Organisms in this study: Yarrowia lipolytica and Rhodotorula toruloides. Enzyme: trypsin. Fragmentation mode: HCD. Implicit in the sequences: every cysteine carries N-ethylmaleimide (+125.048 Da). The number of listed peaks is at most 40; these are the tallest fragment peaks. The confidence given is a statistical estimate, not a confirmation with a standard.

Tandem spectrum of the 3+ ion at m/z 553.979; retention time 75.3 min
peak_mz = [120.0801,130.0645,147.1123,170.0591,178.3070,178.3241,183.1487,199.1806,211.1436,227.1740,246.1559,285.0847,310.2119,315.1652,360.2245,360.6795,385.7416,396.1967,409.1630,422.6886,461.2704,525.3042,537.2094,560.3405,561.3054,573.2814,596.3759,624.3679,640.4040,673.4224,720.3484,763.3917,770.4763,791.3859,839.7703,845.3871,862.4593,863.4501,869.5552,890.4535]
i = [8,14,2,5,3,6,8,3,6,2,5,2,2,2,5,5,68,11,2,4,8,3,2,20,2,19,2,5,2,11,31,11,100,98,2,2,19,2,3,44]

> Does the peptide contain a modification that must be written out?
No, there is none to report.

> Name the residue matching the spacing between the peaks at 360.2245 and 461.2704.
With a residue mass of 101.0477, threonine (T) matches the gap of 101.0459.

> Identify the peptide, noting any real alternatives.
RMAVDFAVPLVTNVK [very strong, 99%]

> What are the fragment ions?
- 147.1123: y1
- 360.2245: y3
- 461.2704: y4
- 560.3405: y5
- 673.4224: y6
- 770.4763: y7
- 385.7416: y7^2+
- 573.2814: b5
- 720.3484: b6
- 360.6795: b6^2+
- 791.3859: b7
- 396.1967: b7^2+
- 890.4535: b8
- 763.3917: a7
- 862.4593: a8
- 183.1487: int(PL-CO)
- 211.1436: int(PL)
- 310.2119: int(VPL)
- 315.1652: int(VTN)
- 525.3042: int(PLVTN)
- 624.3679: int(PLVTNV)
- 120.0801: imm(F)

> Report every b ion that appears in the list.
b5, b6, b7 and b8.